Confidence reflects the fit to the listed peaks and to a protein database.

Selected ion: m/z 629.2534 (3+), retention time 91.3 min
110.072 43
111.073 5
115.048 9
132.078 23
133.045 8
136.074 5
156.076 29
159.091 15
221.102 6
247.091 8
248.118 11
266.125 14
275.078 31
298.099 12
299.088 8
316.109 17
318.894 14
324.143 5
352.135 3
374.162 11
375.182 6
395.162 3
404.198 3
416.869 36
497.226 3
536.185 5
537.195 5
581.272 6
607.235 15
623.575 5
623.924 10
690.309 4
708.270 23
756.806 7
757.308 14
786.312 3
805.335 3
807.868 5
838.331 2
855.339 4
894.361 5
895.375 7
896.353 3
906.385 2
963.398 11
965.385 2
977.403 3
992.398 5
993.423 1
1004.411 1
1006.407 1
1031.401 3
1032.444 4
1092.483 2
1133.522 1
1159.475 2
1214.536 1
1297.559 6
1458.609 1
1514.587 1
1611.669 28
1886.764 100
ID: NC[Carbamidomethyl]VSEHGAHWTAGYC[Carbamidomethyl]H 99%
Molecular formula: C79H108N26O25S2
Precursor mass error: -1.9 ppm
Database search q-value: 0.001
Precursor neutral mass: 1884.738 Da
Termini: one end was not made by the enzyme
Order not shown by the fragments: N1-C2, S4-H6, G7-A8, G13-Y14
Annotated peaks: Imm-H (110.07), b2+ (275.08), y1+ (156.08), y14+ (1611.67), y6+ (708.27), y2+ (316.11), Imm-W (159.09), y5+ (607.24), y13++ 13C (757.31), internal HGA (266.13), y13++ (756.81), precursor-NH3+++ (623.58), y7+ (894.36), Imm-Y (136.07), y4+ (536.19), b9+ (992.40), b8+ (855.34), y8+ (1031.40), b8-NH3+ (838.33), y10+ (1159.48)

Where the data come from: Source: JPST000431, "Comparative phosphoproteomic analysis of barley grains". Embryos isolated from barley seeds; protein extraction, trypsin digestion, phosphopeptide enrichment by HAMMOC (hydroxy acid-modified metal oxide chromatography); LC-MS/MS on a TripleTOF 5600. The peptides come from proteins digested with trypsin. For these measurements the instrument was TripleTOF 5600.